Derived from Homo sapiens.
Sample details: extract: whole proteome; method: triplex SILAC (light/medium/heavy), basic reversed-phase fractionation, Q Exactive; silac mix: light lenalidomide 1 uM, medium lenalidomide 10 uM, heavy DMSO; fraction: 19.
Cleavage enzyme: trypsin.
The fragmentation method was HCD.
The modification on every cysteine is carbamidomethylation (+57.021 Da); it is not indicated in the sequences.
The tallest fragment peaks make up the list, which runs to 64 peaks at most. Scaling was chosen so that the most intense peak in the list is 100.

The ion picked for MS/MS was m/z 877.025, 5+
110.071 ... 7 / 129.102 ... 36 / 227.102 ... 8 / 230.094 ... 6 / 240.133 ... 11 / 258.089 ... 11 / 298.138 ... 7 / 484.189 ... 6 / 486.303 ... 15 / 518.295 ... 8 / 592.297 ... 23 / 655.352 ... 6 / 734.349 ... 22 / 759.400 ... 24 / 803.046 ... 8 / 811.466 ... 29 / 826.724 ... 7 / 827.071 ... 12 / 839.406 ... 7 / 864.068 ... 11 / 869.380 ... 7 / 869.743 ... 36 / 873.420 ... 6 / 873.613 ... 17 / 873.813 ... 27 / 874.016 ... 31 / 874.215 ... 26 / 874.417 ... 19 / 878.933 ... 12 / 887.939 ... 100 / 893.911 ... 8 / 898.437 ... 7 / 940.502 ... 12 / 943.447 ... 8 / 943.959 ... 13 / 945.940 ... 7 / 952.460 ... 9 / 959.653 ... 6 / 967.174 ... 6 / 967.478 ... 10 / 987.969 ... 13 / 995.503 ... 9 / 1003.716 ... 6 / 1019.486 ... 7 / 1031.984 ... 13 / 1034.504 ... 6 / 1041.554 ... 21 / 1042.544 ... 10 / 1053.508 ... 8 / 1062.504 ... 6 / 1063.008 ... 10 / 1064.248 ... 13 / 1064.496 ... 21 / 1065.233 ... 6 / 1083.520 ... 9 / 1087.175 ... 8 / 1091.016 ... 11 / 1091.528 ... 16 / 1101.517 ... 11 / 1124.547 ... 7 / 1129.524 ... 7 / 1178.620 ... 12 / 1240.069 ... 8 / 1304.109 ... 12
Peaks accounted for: 887.939 y15^2+, 869.743 b24^3+, 874.016 precursor-NH3^5+ 2nd isotope, 811.466 y7, 873.813 precursor-NH3^5+ isotope, 874.215 precursor-NH3^5+ 3rd isotope, 759.400 y13^2+, 592.297 y15^3+, 734.349 y19^3+, 1041.554 y9, 873.613 precursor-NH3^5+, 486.303 y4, 943.959 y16-NH3^2+, 987.969 y17^2+, 1304.109 b24^2+, 940.502 y8, 878.933 y15-H2O^2+, 1178.620 y10, 258.089 internal-PC, 240.133 b2-H2O, 1091.016 b20^2+, 1063.008 b19^2+ isotope, 952.460 y16^2+, 995.503 b9, 803.046 b22^3+, 227.102 internal-PE, 518.295 b4, 1053.508 b19-H2O^2+, 943.447 y16-H2O^2+, 839.406 y14^2+, 1129.524 y20^2+, 110.071 imm(H), 826.724 b23^3+, 298.138 internal-PEA, 230.094 internal-PC-CO, 1062.504 b19^2+, 873.420 precursor-H2O^5+
Putative peptide: KELFSTTTSQCAEKKPEASGPEAEPCPELHTEPVEPLTR
Posterior probability: 90%
Competing matches: nothing close
Calculated monoisotopic mass: 4380.0890 Da
Species: Homo sapiens
Observed mass: 4380.089 Da